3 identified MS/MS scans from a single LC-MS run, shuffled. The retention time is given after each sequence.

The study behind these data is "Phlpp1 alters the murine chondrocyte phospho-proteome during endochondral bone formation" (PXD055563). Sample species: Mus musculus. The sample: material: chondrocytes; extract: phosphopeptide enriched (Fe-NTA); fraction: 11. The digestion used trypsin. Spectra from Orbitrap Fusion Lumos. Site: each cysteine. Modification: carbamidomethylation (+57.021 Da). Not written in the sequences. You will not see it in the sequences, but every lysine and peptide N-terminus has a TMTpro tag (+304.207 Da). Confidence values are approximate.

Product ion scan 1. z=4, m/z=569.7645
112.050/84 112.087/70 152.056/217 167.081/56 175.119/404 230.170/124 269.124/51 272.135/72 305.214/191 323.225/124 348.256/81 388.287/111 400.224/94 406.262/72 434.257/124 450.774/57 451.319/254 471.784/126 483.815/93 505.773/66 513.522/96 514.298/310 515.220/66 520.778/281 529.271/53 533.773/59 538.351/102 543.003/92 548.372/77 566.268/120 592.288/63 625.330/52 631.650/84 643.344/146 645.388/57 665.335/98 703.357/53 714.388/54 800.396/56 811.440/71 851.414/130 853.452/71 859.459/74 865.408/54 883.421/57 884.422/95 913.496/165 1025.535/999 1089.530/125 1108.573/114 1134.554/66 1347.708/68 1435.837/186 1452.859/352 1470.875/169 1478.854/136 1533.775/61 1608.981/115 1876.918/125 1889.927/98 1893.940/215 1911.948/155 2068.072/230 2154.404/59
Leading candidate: EM[+15.9949]ADRM[+15.9949]T[+79.9663]PEREPLER
Reliability: 99%
Other contenders: none found
Labelled peaks:
112.087	R-17 immonium
175.119	y1
305.214	tag ion
400.224	y6^2+
406.262	a1
434.257	b1
514.298	y4
625.330	y5-18
643.344	y5
703.357	b4-64
859.459	b5-64
1025.535	y8
1108.573	y9-98
Retention time: 36.8 min

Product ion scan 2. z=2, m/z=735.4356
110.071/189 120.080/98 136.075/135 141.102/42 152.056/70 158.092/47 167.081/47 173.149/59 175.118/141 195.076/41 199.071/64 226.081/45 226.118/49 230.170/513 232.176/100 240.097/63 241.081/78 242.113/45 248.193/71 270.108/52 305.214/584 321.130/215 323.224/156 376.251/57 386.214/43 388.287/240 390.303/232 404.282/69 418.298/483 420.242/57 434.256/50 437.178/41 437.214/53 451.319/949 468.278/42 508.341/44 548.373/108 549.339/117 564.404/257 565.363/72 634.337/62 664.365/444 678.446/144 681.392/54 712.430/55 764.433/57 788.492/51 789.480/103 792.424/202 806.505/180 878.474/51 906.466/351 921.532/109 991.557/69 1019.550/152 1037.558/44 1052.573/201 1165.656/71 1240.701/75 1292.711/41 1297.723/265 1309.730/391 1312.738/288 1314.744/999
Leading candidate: LMDQNLK
Reliability: 99%
Other contenders: none found
Labelled peaks:
305.214	tag ion
390.303	a1
418.298	b1
451.319	y1
549.339	b2
564.404	y2
664.365	b3
678.446	y3
764.433	a4
788.492	y4-18
789.480	y4-17
792.424	b4
806.505	y4
878.474	a5
906.466	b5
921.532	y5
991.557	a6
1019.550	b6
1052.573	y6
Retention time: 75.5 min

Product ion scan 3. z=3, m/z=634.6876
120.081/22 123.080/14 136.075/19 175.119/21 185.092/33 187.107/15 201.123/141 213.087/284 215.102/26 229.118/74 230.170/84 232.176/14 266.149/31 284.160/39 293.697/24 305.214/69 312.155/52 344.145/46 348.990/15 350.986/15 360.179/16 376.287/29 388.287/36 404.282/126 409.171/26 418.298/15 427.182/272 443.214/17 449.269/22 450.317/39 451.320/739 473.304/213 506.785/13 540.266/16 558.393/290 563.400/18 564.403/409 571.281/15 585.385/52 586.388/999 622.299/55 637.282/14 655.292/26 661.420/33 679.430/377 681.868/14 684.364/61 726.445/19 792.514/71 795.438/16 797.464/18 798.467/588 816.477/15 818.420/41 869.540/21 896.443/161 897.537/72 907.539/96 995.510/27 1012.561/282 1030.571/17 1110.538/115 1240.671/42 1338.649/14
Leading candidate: VS[+79.9663]LPDVDLDLK
Reliability: 99%
Other contenders: none found
Labelled peaks:
185.092	internal PD-28
187.107	internal DV-28
201.123	internal DL-28
213.087	internal PD
215.102	internal DV
229.118	internal DL
305.214	tag ion
312.155	internal PDV
344.145	internal DLD
376.287	a1
404.282	b1
427.182	internal PDVD
443.214	internal DVDL
451.320	y1
473.304	b2-98
540.266	internal PDVDL
564.403	y2
571.281	b2
586.388	b3-98
655.292	internal PDVDLD
661.420	y3-18
679.430	y3
684.364	b3
792.514	y4
798.467	b5-98
896.443	b5
897.537	b6-98
907.539	y5
995.510	b6
1012.561	b7-98
1110.538	b7
1240.671	b9-98
1338.649	b9
Retention time: 114.5 min